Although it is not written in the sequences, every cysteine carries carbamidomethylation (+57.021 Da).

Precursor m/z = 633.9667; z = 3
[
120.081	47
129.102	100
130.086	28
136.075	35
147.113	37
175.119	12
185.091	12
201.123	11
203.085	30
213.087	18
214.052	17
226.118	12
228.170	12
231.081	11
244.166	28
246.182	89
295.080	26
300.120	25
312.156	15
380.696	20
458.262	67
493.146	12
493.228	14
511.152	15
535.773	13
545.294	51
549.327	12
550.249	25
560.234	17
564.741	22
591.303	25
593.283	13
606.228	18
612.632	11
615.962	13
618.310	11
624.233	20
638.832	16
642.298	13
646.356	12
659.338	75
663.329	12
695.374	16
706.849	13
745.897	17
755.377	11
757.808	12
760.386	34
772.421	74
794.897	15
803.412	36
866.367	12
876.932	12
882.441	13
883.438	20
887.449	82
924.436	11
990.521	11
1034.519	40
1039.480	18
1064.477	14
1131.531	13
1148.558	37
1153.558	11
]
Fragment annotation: 129.102: y1-H2O | 246.182: y2 | 887.449: y8 | 659.338: y6 | 772.421: y7 | 458.262: y4 | 545.294: y5 | 120.081: immonium F | 1034.519: y9 | 1148.558: y10 | 147.113: y1 | 803.412: y14(2+) | 130.086: y1-NH3 | 295.080: b2 | 300.120: internal SPD | 564.741: b9(2+) | 624.233: b5 | 606.228: b5-H2O | 213.087: internal PD | 745.897: y13(2+) | 695.374: y12(2+) | 638.832: y11(2+) | 794.897: y14-NH3(2+) | 511.152: b4 | 312.156: internal PDV | 1064.477: b9-CH4SO | 1131.531: y10-NH3 | 876.932: y15(2+) | 185.091: internal SP | 866.367: b7 | 493.146: b4-H2O | 228.170: y2-H2O | 612.632: precursor-CH4SO(3+) | 231.081: b2-CH4SO
Top hit: M[+15.9949]M[+15.9949]DTLKNFDLNSPDVK - firm, 99%
PTMs: oxidation on M1 and oxidation on M2; Elemental formula: C80H130N20O29S2; Theoretical neutral mass: 1898.8754 Da; Precursor error: +1.5 ppm; Matched intensity: 69%; Measured neutral mass: 1898.878 Da; Residues the ladder does not order: P13-D14
Apparently also in the isolation window: KEFGAIDYDTPISSDNK, 3+, precursor 633.97. Ions: 550.249: y5 | 646.356: b6 | 663.329: y6 | 760.386: y7 | 1039.480: b9

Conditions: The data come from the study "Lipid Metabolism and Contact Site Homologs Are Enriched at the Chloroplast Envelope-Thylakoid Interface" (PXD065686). The biological source of the sample is Lathyrus oleraceus. Sample details: material: chloroplast membrane fraction; extract: sucrose gradient membrane fraction, in-gel tryptic digest. Proteins were digested with trypsin. The peptides were measured on Orbitrap Eclipse.